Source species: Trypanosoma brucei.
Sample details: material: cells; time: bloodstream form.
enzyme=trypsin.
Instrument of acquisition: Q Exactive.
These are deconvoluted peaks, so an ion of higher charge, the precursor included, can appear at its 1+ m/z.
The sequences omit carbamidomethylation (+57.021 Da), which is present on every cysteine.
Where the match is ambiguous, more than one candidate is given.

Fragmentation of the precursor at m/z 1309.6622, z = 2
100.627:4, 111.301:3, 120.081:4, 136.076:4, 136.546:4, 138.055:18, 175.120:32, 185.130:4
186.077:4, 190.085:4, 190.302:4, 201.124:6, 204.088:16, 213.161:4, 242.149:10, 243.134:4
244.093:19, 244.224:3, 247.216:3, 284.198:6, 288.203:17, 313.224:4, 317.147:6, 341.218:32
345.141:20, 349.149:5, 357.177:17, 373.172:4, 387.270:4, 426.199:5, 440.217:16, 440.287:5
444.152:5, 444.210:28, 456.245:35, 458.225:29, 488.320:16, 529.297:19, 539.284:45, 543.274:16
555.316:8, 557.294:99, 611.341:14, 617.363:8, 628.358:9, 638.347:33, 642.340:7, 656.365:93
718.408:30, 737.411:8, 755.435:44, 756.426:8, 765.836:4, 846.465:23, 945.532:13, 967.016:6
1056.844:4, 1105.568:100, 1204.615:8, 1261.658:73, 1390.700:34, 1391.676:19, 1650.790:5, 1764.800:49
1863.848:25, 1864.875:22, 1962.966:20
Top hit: VTDGALVVVDCVEGVCVQTETVLR (prob. 0.99)
Molecular formula: C110H188N30O39S2
Mass error: +0.3 ppm
Bond coverage: 17 of 23
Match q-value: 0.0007
Protein's organism: Trypanosoma brucei
Observed mass: 2617.310 Da
Order taken from the database: V1-T2, D3-G4, V9-V12, G14-V15
Labelled peaks:
ion	m/z
y1	175.120
y2	288.203
y3	387.270
y4	488.320
y5	617.363
y6	718.408
y7	846.465
y8	945.532
y9	1105.568
y11	1261.658
y12	1390.700
y17	1962.966
b2	201.124
b4	373.172
b5	444.210
b6	557.294
b7	656.365
b8	755.435
b5-H2O	426.199
b6-H2O	539.284
b7-H2O	638.347
a6	529.297
int(AL)	185.130
int(LV)	213.161
int(GAL)	242.149
int(DGA)	244.093
int(ALV)	284.198
int(GALV)	341.218
int(TDGA)	345.141
int(DGAL)	357.177
int(VQTE)	458.225